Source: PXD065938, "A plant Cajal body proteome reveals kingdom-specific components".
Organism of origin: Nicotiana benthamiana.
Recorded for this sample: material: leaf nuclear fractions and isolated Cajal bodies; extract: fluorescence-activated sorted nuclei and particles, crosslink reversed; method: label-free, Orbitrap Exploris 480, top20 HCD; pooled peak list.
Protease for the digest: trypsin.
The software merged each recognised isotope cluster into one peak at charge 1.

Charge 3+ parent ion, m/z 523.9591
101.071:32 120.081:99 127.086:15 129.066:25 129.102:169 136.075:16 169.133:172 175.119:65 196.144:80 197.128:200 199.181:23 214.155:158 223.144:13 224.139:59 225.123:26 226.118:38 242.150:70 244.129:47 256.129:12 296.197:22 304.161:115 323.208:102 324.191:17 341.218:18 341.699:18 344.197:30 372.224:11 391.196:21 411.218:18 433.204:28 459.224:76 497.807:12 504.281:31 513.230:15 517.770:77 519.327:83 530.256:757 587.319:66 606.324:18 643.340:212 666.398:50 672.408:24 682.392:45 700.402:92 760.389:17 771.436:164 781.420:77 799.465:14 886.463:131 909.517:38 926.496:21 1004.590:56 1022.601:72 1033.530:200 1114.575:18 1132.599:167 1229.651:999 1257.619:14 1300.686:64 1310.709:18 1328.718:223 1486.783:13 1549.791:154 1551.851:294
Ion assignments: 1229.651 [y10] | 530.256 [y4] | 1328.718 [y11] | 643.340 [y5] | 1033.530 [y8] | 197.128 [VP internal] | 169.133 [VP-CO internal] | 1132.599 [y9] | 771.436 [y6] | 214.155 [a2] | 886.463 [y7] | 304.161 [y2] | 323.208 [b3-H2O] | 120.081 [F immonium] | 700.402 [PVFDKL internal] | 519.327 [b5-H2O] | 781.420 [b7-H2O] | 459.224 [PVFD internal] | 1022.601 [b9-H2O] | 242.150 [b2] | 587.319 [PVFDK internal] | 175.119 [y1] | 224.139 [b2-H2O] | 666.398 [b6-H2O] | 244.129 [DK internal] | 909.517 [b8-H2O] | 101.071 [a1] | 504.281 [FDKL internal] | 344.197 [PVF internal] | 433.204 [y3] | 225.123 [b2-NH3] | 296.197 [VPV internal] | 391.196 [FDK internal] | 606.324 [y10-H2O²⁺] | 341.218 [b3] | 1310.709 [y11-H2O] | 324.191 [b3-NH3] | 513.230 [y4-NH3]
Hits:
  QIVPVFDKLPEER (confidence 99%)
Modifications: none; Theoretical neutral mass: 1568.8562 Da; Precursor error: -0.5 ppm; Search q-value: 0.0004; Order not shown by the fragments: Q1-I2